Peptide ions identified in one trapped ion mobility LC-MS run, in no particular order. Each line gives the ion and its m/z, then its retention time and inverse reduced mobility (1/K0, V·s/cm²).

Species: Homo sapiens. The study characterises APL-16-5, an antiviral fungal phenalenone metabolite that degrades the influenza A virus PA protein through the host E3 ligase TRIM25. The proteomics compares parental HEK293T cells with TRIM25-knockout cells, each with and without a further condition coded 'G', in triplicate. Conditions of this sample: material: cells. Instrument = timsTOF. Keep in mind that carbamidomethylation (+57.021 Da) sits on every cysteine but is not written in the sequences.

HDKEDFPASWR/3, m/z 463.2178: 23.4 min, 1/K0 0.769
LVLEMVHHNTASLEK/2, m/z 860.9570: 32.2 min, 1/K0 1.137
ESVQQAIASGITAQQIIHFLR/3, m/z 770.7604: 83.1 min, 1/K0 1.071
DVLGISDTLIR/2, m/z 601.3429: 67.3 min, 1/K0 0.930
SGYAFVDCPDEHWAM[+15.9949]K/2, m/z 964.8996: 41.6 min, 1/K0 1.207
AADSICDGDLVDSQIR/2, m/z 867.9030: 42.2 min, 1/K0 1.079
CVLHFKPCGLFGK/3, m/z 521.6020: 45.1 min, 1/K0 0.805
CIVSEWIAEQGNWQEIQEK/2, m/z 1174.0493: 71.7 min, 1/K0 1.264
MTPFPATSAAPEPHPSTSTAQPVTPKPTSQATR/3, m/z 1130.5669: 35.2 min, 1/K0 1.129
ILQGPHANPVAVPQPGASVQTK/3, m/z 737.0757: 35.4 min, 1/K0 0.955
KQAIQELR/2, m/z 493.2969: 9.6 min, 1/K0 0.861
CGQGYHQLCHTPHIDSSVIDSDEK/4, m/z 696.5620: 27.9 min, 1/K0 0.922
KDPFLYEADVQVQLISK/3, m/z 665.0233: 64.0 min, 1/K0 0.865
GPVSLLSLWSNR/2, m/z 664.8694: 78.7 min, 1/K0 0.985
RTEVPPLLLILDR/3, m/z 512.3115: 80.5 min, 1/K0 0.836
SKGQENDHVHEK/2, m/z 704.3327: 0.3 min, 1/K0 0.951